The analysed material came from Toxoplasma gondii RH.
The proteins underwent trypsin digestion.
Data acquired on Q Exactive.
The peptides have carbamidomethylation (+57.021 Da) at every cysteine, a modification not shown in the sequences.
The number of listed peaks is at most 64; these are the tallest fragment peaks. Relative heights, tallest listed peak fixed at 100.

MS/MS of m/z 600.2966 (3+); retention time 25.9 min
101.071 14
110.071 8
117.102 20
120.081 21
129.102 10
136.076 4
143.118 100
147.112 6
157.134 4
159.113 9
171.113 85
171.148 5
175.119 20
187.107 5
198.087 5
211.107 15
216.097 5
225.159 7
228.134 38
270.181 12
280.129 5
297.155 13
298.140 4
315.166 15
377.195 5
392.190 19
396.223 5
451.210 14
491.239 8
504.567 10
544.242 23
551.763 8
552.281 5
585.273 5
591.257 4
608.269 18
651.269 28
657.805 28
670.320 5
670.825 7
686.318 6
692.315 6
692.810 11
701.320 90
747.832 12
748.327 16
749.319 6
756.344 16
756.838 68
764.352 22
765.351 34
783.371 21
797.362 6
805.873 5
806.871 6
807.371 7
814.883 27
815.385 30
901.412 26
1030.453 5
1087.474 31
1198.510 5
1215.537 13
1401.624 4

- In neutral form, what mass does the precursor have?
  By the relation M = (m/z − 1.00728) × 3, M is 1797.868 Da.

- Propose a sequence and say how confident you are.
  AVVQSVQGEHLCNAMR (99%)

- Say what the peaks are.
  175.119  y1
377.195  y3
491.239  y4
651.269  y5
764.352  y6
901.412  y7
451.210  y7++
1030.453  y8
1087.474  y9
544.242  y9++
1215.537  y10
608.269  y10++
657.805  y11++
1401.624  y12
701.320  y12++
765.351  y13++
814.883  y14++
171.113  b2
270.181  b3
1198.510  y10-NH3
692.315  y12-H2O++
692.810  y12-NH3++
756.344  y13-H2O++
756.838  y13-NH3++
805.873  y14-H2O++
143.118  a2
159.113  int(SV-CO)
187.107  int(SV)
198.087  int(QS-H2O)
216.097  int(QS)
228.134  int(VQ)
297.155  int(VQS-H2O)
315.166  int(VQS)
101.071  Imm-Q
110.071  Imm-H
815.385  y14++ iso1

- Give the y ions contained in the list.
  y1, y3, y4, y5, y6, y7, y8, y9, y10, y11, y12, y13 and y14.

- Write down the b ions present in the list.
  b2 and b3.

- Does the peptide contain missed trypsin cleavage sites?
  No site was missed.

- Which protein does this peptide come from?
  Putative transport protein Sec24 (BN1205_027670, B9PS36), residues 937 to 952.